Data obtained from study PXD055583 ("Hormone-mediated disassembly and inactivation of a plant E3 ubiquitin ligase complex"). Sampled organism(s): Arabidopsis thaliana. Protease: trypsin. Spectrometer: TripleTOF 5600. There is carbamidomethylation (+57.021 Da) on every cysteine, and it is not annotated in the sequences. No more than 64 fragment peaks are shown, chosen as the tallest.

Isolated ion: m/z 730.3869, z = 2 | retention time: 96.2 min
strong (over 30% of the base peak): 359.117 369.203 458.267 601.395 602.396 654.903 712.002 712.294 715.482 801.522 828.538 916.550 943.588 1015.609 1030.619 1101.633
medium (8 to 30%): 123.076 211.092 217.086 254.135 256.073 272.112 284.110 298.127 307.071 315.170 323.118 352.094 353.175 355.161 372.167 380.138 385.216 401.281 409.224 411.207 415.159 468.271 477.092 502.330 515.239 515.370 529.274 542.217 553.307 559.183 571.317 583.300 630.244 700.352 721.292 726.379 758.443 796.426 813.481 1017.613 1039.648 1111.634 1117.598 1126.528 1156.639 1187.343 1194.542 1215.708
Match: DENASDLLSLAALK
Confidence in the match: probable, 90%
Intensity explained: 22%; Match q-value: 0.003; Order not fixed by the main ion series: D1-E2, D6-L7, S9-K14
Ion assignments:
1030.619 → y10+
359.117 → b3+
602.396 → y6+
715.482 → y7+
943.588 → y9+
1101.633 → y11+
217.086 → a2+
1215.708 → y12+